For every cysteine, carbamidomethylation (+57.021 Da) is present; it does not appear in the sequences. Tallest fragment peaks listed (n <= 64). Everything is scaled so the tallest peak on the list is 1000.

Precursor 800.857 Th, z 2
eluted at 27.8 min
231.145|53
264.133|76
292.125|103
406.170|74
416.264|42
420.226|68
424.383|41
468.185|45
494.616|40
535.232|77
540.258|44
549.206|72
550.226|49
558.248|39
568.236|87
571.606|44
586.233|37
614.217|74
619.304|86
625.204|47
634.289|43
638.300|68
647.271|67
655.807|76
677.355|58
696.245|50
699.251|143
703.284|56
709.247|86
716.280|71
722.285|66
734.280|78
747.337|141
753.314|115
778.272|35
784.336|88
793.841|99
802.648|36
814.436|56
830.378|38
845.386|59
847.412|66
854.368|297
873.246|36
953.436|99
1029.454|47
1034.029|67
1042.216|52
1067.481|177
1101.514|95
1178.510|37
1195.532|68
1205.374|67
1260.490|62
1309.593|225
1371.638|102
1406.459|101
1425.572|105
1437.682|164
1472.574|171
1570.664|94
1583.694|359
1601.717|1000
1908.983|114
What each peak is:
a2+ 264.13
b2+ 292.13
b3+ 406.17
y3+ 420.23
y5+ 638.30
b6+ 747.34
y6+ 753.31
b7-H2O+ 830.38
y7+ 854.37
y8+ 953.44
y9+ 1067.48
y10-NH3+ 1178.51
y10+ 1195.53
y11+ 1309.59
Best match: YQNQNVTDSMSWK
Estimated probability: 99%
Molecular formula: C68H101N19O24S
Calculated monoisotopic mass: 1599.6988 Da
Intensity explained: 25%
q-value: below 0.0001
Source protein: Uncharacterized protein (SAMN05444388_11568, A0A1M5V0J2)
Species: Flavobacterium johnsoniae
Precursor neutral mass: 1599.699 Da
Order not fixed by the main ion series: Y1-Q2, S9-M10, S11-K13

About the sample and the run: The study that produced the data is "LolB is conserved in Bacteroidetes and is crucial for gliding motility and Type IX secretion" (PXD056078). This one is from Flavobacterium johnsoniae. enzyme=trypsin. Measured on timsTOF Pro.